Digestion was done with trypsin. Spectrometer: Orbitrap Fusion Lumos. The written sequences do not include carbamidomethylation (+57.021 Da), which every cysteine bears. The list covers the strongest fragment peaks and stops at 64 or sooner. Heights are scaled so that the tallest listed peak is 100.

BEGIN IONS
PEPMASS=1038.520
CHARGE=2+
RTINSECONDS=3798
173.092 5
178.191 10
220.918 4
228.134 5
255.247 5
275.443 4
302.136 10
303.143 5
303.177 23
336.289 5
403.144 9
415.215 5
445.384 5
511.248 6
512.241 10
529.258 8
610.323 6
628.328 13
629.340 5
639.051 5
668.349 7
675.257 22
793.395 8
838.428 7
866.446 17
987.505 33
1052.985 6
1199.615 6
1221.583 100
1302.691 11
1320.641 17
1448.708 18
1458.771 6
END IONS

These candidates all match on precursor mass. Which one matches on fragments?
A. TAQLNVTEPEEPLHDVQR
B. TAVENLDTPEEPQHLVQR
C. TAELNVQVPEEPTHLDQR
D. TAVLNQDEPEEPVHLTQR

Choice C (TAELNVQVPEEPTHLDQR).

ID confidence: 0.99
Peak assignments:
m/z 173.09: b2
m/z 228.13: LN internal
m/z 302.14: b3
m/z 303.18: y2
m/z 415.22: b4
m/z 511.25: b5-H2O
m/z 512.24: b5-NH3
m/z 529.26: b5
m/z 610.32: b6-H2O
m/z 628.33: b6
m/z 668.35: y5
m/z 838.43: b8-NH3
m/z 866.45: y7
m/z 1221.58: y10
m/z 1320.64: y11
m/z 1448.71: y12